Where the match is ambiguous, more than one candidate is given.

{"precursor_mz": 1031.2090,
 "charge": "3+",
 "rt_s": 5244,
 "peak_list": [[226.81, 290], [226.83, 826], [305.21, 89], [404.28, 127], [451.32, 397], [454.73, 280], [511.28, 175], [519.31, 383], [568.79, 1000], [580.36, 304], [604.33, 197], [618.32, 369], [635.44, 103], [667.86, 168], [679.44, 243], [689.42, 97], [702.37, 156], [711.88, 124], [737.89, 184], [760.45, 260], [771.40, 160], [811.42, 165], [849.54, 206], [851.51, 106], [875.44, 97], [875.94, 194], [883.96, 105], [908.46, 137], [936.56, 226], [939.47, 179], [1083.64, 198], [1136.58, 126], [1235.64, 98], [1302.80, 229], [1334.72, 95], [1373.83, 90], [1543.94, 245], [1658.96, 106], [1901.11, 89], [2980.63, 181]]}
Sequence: (+304.21)-AMTYHLDVVSAEQQMFSGLVEK(+304.21)
Conf.: very strong, 99%
Precursor error: +1.2 ppm
Backbone bonds with an ion: 15 of 21
Observed mass: 3090.605 Da
Residues the ladder does not order: A1-Y4, S10-E12, G18-L19
Annotated peaks: cleaved tag 305.21, y1 451.32, b5(2+) 454.73, b6(2+) 511.28, b7(2+) 568.79, y2 580.36, b8(2+) 618.32, b9(2+) 667.86, y3 679.44, b10-18(2+) 702.37, b11-18(2+) 737.89, b4 771.40, b12(2+) 811.42, y5 849.54, b13(2+) 875.44, b13(2+)+i 875.94, b5 908.46, y6 936.56, b14(2+) 939.47, y7 1083.64, b7 1136.58, b8 1235.64, b9 1334.72

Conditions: For digestion, trypsin was used. MS used: Orbitrap Fusion Lumos.